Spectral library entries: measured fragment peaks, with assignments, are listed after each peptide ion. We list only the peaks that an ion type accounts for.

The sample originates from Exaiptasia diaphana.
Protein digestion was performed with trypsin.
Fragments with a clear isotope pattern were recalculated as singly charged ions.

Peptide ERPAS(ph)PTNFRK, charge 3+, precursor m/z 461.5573
102.055 [9%] a1
120.081 [23%] imm. F
129.102 [20%] y1-H2O
269.125 [20%] b2-NH3
282.665 [15%] y4++
286.151 [24%] b2
416.225 [16%] y7-H3PO4++
436.231 [19%] b4-H2O
450.281 [20%] y3
500.268 [12%] y9-H3PO4++
523.262 [44%] b5-H3PO4
547.298 [15%] y4-NH3
564.324 [100%] y4
620.315 [40%] b6-H3PO4
665.373 [42%] y5
762.426 [54%] y6
How sure: 99%

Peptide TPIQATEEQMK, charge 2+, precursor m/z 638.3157
129.103 [52%] y1-H2O
130.086 [20%] y1-NH3
147.113 [32%] y1
171.113 [53%] a2
183.150 [69%] PI-CO internal
199.108 [57%] b2
211.144 [16%] PI internal
231.099 [7%] TE internal
242.150 [8%] IQ internal
259.094 [7%] EE internal
278.153 [22%] y2
294.182 [18%] b3-H2O
312.193 [5%] b3
339.204 [25%] PIQ internal
360.139 [6%] TEE internal
388.202 [13%] y3-H2O
389.186 [16%] y3-NH3
406.211 [9%] y3
410.240 [5%] PIQA internal
473.719 [5%] y8-H2O++
535.255 [23%] y4
587.794 [8%] y10++
594.325 [4%] b6-H2O
664.302 [18%] y5
765.348 [43%] y6
836.384 [100%] y7
946.430 [7%] y8-H2O
947.415 [78%] y8-NH3
964.442 [77%] y8
1077.527 [34%] y9
How sure: 99%

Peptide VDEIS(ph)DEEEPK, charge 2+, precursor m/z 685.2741
129.102 [26%] y1-H2O
187.108 [18%] a2
215.103 [59%] b2
244.166 [81%] y2
344.144 [81%] b3
815.345 [50%] y7-H3PO4
913.315 [42%] y7
928.429 [100%] y8-H3PO4
1057.462 [32%] y9-H3PO4
1172.503 [31%] y10-H3PO4
How sure: 99%